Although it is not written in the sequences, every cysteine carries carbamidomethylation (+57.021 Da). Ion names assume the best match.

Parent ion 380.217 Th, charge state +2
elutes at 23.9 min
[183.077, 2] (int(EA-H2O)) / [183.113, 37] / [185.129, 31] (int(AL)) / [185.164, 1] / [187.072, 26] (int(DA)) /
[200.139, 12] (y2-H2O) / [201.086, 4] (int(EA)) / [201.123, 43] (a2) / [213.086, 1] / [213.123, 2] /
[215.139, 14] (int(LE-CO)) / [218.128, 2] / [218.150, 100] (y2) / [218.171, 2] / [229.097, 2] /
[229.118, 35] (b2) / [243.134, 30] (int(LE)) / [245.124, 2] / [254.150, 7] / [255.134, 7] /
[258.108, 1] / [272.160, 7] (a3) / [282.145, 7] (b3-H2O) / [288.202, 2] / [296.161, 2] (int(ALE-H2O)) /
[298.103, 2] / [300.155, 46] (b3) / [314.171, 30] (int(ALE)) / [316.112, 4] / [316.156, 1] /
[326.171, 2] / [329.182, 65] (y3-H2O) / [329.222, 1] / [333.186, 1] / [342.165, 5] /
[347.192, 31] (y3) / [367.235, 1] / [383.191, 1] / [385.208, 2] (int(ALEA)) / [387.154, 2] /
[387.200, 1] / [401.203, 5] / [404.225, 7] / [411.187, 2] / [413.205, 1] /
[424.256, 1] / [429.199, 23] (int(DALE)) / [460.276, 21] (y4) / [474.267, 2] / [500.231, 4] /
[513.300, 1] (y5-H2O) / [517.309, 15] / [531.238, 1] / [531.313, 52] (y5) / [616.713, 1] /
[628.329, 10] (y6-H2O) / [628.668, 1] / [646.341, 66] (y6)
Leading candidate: LDALEAK [near certain, 99%]
Modified residues: none | Chemical formula: C33H58N8O12 | Backbone bonds with an ion: 5 of 6 | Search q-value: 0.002 | Protein: I/6 autoantigen-like protein (LMXM_22_1460, E9AVX8)

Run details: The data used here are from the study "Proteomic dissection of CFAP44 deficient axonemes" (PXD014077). Sample species: Leishmania mexicana MHOM/GT/2001/U1103. Conditions of this sample: strain: MHOM/GT/2001/U1103 Cas9 T7; material: flagellar skeletons (axonemes) of promastigotes; genotype: parental (Cas9 T7); extract: detergent- and salt-insoluble flagellar skeleton fraction. Peptides were generated by digestion with trypsin. Run on Q Exactive, fragmented with HCD.